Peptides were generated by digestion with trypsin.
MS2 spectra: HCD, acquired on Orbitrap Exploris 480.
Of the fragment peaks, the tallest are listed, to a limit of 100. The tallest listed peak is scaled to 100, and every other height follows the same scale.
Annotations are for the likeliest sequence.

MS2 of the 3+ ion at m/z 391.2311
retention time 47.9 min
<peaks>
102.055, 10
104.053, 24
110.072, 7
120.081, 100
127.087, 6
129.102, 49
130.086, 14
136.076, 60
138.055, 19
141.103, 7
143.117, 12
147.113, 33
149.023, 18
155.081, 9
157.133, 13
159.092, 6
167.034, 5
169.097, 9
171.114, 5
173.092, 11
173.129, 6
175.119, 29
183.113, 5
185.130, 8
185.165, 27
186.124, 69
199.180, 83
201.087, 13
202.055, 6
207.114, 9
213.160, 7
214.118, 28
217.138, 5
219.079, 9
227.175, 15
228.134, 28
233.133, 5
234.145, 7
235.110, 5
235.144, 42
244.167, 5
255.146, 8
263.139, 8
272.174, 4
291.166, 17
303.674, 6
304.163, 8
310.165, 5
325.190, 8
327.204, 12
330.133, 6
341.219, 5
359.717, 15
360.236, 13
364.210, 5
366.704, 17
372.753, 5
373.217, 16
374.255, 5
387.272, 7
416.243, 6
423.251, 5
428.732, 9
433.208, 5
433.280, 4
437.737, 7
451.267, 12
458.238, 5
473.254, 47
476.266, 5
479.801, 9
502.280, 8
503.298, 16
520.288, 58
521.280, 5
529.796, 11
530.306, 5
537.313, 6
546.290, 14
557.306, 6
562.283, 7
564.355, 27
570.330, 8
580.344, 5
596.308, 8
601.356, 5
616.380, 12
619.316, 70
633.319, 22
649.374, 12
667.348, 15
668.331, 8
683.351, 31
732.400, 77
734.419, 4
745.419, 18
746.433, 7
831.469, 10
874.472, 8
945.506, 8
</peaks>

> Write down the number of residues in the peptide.
10 residues long.

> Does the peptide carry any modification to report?
No modifications to list.

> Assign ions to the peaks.
175.12  y1 +R
374.26  y3 +KA
503.30  y4 +E
616.38  y5 +I
745.42  y6 +E
373.22  y6^2
874.47  y7 +E
437.74  y7^2
945.51  y8 +A
473.25  y8^2
529.80  y9^2 +I
227.18  b2 +LI
364.21  y6-H2O^2
428.73  y7-H2O^2
521.28  y9-NH3^2
199.18  a2
102.06  imm(E)

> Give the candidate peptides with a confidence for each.
LIAEEIEKAR - highly likely

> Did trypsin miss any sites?
The peptide has 1, after K8.

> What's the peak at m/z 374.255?
Peak m/z 374.255 -> y3: the last 3 residues (KAR), charge 1+.

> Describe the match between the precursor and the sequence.
Expected m/z 391.2276; deviation +9.1 ppm.

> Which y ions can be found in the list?
y1, y3, y4, y5, y6, y7, y8 and y9.